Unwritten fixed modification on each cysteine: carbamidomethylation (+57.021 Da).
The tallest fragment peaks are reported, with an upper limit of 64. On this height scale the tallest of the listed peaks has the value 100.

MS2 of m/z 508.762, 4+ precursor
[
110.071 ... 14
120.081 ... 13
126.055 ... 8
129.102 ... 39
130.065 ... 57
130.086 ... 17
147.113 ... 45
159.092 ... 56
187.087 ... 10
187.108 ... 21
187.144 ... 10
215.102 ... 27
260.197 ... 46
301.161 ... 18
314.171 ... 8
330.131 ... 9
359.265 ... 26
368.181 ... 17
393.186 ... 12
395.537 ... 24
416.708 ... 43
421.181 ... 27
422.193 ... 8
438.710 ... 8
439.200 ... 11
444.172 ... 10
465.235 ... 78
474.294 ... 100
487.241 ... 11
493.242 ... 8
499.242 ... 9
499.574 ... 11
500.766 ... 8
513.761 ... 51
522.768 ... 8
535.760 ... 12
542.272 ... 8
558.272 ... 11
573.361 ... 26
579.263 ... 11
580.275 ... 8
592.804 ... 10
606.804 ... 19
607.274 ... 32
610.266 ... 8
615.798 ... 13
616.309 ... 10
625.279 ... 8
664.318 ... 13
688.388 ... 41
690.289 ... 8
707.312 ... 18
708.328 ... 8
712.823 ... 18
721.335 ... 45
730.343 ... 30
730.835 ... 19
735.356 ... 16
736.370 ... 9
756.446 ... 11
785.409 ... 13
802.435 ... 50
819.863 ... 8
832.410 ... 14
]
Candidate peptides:
1. ETAHWKPPPWNDVDVLK - firm
PTMs: none; Cleavages seen: 10 of 16; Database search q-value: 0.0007; Residues the ladder does not order: E1-H4, K6-P9
Interpreted peaks: [(147.11, "y1"), (260.20, "y2"), (359.27, "y3"), (474.29, "y4"), (573.36, "y5"), (688.39, "y6"), (802.44, "y7"), (439.20, "b4"), (625.28, "b5"), (522.77, "b9++"), (615.80, "b10++"), (730.34, "b12++"), (129.10, "y1-H2O"), (130.09, "y1-NH3"), (785.41, "y7-NH3"), (421.18, "b4-H2O"), (607.27, "b5-H2O"), (735.36, "b6-H2O"), (368.18, "b6-H2O++"), (832.41, "b7-H2O"), (416.71, "b7-H2O++"), (465.24, "b8-H2O++"), (513.76, "b9-H2O++"), (606.80, "b10-H2O++"), (664.32, "b11-NH3++"), (721.34, "b12-H2O++"), (187.11, "int(DV-CO)"), (215.10, "int(DV)"), (314.17, "int(VDV)"), (330.13, "int(DVD)"), (444.17, "int(NDVD)"), (610.27, "int(PPWND)"), (707.31, "int(PPPWND)"), (110.07, "imm(H)"), (159.09, "imm(W)")]

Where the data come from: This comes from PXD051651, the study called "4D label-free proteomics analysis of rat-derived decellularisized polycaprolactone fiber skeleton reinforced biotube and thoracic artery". The sample derives from Rattus norvegicus. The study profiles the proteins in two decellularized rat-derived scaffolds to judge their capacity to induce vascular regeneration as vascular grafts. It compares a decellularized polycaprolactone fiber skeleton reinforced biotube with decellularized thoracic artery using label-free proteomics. Recorded for this sample: material: decellularized polycaprolactone fiber reinforced biotube. Proteolytic enzyme: trypsin. Acquisition details: instrument Orbitrap Fusion, fragmentation HCD.